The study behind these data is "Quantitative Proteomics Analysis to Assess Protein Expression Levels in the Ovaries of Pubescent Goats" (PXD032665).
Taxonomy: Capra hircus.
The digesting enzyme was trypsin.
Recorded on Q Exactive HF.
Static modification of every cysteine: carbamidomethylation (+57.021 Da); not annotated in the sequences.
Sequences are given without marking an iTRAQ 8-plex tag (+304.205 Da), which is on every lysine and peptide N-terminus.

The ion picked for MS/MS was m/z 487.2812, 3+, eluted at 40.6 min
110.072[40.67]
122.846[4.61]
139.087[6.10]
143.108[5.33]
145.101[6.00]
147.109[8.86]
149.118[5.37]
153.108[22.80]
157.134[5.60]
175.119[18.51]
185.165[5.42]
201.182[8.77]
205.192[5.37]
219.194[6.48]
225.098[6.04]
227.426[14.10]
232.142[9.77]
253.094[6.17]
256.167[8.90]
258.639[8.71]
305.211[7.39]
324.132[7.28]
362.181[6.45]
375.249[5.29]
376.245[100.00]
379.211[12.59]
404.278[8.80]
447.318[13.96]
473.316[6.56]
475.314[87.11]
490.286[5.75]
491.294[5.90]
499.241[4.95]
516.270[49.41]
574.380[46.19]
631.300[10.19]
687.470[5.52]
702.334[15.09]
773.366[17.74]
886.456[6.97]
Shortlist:
#1 AVVLAAN(+0.98)HFGR (99%)
Calculated monoisotopic mass: 1458.8250 Da | Precursor error: -2.2 ppm | Cleavages seen: 10 of 10 | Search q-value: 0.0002 | Neutral mass: 1458.822 Da | Stretches of unproven order: none
Fragment annotation: 376.245 [b(1)] | 475.314 [b(2)] | 516.270 [y(4)] | 574.380 [b(3)] | 110.072 [imm H] | 175.119 [y(1)] | 773.366 [y(7)] | 702.334 [y(6)] | 447.318 [a(2)] | 379.211 [y(3)] | 631.300 [y(5)] | 232.142 [y(2)] | 256.167 [internal-LAA] | 258.639 [y(4)^2+] | 324.132 [internal-AN(+0.98)H] | 886.456 [y(8)] | 362.181 [y(3)-NH3] | 253.094 [internal-N(+0.98)H] | 225.098 [internal-N(+0.98)H-CO] | 687.470 [b(4)] | 499.241 [y(4)-NH3]